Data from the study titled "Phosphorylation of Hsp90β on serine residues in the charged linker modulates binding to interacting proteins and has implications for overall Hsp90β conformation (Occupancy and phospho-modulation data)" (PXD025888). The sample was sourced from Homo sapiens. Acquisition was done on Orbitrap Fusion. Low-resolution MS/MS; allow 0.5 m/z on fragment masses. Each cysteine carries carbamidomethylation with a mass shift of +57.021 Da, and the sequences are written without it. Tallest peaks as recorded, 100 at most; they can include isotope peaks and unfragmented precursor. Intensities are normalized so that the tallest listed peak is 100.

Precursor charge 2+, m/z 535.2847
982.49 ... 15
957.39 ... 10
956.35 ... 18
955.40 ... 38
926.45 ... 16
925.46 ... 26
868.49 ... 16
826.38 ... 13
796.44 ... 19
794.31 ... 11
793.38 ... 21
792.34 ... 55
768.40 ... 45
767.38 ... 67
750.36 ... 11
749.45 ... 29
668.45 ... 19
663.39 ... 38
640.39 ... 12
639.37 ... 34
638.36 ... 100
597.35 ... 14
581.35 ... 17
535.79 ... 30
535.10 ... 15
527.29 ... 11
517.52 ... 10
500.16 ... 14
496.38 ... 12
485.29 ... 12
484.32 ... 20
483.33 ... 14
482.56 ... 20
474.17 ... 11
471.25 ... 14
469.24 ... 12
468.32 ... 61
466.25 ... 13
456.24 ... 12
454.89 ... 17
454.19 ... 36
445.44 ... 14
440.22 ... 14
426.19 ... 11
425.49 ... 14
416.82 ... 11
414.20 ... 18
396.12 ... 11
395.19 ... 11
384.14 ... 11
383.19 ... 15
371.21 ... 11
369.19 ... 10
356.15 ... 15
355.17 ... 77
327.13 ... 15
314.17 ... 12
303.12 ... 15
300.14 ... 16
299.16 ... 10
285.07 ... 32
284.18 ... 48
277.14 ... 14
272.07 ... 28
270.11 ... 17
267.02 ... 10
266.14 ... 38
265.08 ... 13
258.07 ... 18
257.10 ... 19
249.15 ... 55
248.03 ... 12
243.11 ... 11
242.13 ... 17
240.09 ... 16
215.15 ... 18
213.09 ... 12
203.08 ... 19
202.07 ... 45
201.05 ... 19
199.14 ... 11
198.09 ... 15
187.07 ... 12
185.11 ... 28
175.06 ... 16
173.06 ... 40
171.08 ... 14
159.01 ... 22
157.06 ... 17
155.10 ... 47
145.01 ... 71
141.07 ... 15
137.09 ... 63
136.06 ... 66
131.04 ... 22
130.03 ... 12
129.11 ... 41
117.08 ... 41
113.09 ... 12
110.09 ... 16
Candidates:
1. SGGTEGLLAEK[+8.0142] (confidence 0.99)
Calculated monoisotopic mass: 1068.5543 Da
Precursor error: +0.6 ppm
Intensity explained: 31%
Bond coverage: 10 of 10
Taxon: Homo sapiens
Annotation: y6 = 638.36 | y3 = 355.17 | b2 = 145.01 | y7 = 767.38 | y4 = 468.32 | y2 = 284.18 | y1 = 155.10 | b3 = 202.07 | a2 = 117.08 | y6+i = 639.37 | y9 = 925.46 | y5 = 581.35 | y8 = 868.49 | y9+i = 926.45 | b4 = 303.12 | y10 = 982.49 | y3+i = 356.15 | y4+i = 469.24